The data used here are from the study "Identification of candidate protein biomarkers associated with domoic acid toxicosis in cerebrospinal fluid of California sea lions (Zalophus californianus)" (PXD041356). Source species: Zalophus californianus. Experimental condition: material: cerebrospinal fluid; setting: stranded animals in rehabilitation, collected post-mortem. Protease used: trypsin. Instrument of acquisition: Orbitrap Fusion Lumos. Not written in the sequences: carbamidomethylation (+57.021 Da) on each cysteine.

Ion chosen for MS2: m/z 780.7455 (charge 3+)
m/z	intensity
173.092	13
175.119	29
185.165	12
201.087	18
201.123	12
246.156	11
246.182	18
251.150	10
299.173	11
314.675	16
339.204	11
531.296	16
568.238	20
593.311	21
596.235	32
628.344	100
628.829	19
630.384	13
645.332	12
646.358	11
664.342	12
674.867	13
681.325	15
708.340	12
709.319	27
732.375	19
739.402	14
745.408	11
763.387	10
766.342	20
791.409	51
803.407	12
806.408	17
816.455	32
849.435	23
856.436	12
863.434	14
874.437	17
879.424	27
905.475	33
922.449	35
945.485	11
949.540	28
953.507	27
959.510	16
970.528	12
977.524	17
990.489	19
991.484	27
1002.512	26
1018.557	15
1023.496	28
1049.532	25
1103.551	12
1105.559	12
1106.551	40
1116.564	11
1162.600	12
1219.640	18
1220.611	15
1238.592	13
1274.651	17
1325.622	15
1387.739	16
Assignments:
* 246.182 = y2
* 630.384 = y6
* 745.408 = y7
* 816.455 = y8
* 953.507 = y9
* 646.358 = y12^2
* 674.867 = y13^2
* 201.087 = b2
* 596.235 = b5
* 709.319 = b6
* 766.342 = b7
* 879.424 = b8
* 1049.532 = b10
* 1274.651 = b12
* 1387.739 = b13
* 905.475 = b17^2
* 991.484 = b19^2
* 628.829 = b12-H2O^2
* 173.092 = a2
* 568.238 = a5
* 681.325 = a6
* 339.204 = int PQL
First choice: AEEEHLGILGPQLHADVGDIVK, probability 99%
Calculated monoisotopic mass: 2339.2121 Da | Mass error: +1.1 ppm | Protein: Ceruloplasmin (LOC113918504, A0A6J2CL08) | Protein positions: 800-821 | Organism: Zalophus californianus